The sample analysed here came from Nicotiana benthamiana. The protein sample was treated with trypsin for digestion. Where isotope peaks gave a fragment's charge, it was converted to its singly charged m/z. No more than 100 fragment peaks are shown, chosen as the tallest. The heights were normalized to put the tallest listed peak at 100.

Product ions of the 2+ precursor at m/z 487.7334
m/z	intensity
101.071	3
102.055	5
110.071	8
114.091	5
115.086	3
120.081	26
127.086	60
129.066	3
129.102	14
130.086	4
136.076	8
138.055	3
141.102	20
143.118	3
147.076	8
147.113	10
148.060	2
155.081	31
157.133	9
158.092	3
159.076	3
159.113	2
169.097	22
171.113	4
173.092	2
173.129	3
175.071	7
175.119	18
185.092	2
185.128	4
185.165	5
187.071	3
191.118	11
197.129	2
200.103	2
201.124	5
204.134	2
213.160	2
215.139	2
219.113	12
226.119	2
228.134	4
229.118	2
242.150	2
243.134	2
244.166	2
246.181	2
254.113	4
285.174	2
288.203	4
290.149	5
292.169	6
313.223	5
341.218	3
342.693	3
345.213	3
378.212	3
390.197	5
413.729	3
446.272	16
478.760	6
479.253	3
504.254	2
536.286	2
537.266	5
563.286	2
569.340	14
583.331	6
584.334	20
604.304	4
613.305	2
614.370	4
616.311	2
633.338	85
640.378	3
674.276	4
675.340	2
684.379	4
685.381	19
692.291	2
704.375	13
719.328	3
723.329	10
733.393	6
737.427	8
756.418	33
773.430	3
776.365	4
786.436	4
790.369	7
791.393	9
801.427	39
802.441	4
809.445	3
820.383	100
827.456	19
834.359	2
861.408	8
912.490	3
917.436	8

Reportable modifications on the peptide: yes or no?
No, none.

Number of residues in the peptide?
10 residues in total.

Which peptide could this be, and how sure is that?
GPPGEFGGEK (99%)

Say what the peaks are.
102.055: imm E
120.081: imm F
127.086: a2
129.102: y1-H2O
130.086: y1-NH3
147.113: y1
155.081: b2
390.197: y4
537.266: y5
723.329: y7
820.383: y8
917.436: y9

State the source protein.
40S ribosomal protein S10-1-like (LOC104218228, A0A1U7VY92, Nicotiana sylvestris), residues 162 to 171 (other genes whose proteins hold it: 1).

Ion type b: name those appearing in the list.
b2.